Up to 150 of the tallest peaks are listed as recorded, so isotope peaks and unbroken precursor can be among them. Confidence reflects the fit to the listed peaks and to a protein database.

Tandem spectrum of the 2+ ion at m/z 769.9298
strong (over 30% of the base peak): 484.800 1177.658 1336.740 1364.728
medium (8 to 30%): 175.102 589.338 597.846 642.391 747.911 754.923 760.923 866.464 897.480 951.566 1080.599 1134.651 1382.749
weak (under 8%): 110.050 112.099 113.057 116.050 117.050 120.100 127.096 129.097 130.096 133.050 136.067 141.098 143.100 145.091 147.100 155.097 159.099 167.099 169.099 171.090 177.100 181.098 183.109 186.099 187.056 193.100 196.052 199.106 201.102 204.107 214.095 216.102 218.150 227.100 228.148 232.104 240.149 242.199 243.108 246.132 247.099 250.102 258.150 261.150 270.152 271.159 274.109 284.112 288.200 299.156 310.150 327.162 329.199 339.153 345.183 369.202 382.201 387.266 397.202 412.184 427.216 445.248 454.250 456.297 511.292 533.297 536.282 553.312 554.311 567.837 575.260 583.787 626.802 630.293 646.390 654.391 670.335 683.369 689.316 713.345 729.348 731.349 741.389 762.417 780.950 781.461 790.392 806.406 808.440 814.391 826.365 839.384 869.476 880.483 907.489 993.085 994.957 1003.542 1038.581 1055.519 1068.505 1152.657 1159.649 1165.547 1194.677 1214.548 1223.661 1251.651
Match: [+57.0215]-SSLPEGIRPGTVLR
Certainty: low
Also possible: none in contention
Peak assignments: 288.200 = y(2); 387.266 = y(3); 642.391 = y(6); 456.297 = y(8)²⁺; 484.800 = y(9)²⁺; 1194.677 = y(11); 597.846 = y(11)²⁺; 654.391 = y(12)²⁺; 741.389 = b(7); 897.480 = b(8); 1251.651 = b(12); 1364.728 = b(13); 781.461 = y(7)-NH3; 951.566 = y(9)-NH3; 1080.599 = y(10)-NH3; 1177.658 = y(11)-NH3; 589.338 = y(11)-NH3²⁺; 327.162 = b(3)-H2O; 869.476 = a(8); 1223.661 = a(12); 1336.740 = a(13); 760.923 = precursor-H2O²⁺; 199.106 = internal PE-CO; 227.100 = internal PE; 397.202 = internal LPEG; 427.216 = internal SLPE

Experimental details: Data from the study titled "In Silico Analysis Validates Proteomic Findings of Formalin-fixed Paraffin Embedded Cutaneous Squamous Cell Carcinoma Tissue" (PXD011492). Species sampled: Homo sapiens. The study profiles the proteome of cutaneous squamous cell carcinoma against normal skin using formalin-fixed paraffin-embedded, laser-capture microdissected tissue. Tumor and matched normal skin from the same patients were analysed by label-free LC-MS/MS, and the altered proteins were checked against public protein and gene expression databases. Experimental condition: material: skin tissue, formalin-fixed paraffin-embedded, laser-capture microdissected; clinical group: cutaneous squamous cell carcinoma tumor. Digestion of the proteins employed trypsin. Recorded on LTQ Orbitrap.